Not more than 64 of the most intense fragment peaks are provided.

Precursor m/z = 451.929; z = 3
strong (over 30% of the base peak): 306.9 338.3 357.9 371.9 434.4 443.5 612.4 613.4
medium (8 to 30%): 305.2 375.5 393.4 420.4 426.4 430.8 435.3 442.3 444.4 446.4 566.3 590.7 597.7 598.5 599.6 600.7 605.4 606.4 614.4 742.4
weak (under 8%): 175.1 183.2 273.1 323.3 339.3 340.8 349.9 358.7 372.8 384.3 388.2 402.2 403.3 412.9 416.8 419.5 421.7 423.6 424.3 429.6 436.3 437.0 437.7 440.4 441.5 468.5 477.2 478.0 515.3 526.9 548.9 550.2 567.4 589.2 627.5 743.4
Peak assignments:
  175.1 y1+
  402.2 y3+
  515.3 y4+
  612.4 y5+
  306.9 y5++
  375.5 y6++
  305.2 y7+++
  442.3 b1+
  605.4 b2+
  742.4 b3+
  371.9 b3++
  420.4 b4++
  590.7 b7++
  606.4 b2+ 13C
  743.4 b3+ 13C
Ranking: {"(+304.21)-HYHPIVQR": "98%"}
Formula: C56[13C]7H97N17[15N]2O14
Calculated mass: 1352.7638 Da
Matched intensity: 35%
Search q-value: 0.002
Protein's organism: Homo sapiens
Neutral mass: 1352.765 Da
Order not shown by the fragments: V6-Q7

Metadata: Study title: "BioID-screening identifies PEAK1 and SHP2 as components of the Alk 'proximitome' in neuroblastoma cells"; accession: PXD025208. Sample species: Homo sapiens. Sample conditions: strain: neuroblastoma cell line expressing inducible ALK-BirA*; material: cells; extract: streptavidin pull-down of biotinylated proteins. Peptides were produced with trypsin as the protease. Measured on Orbitrap Fusion Lumos (CID). Expect fragment mass errors of up to 0.5 m/z.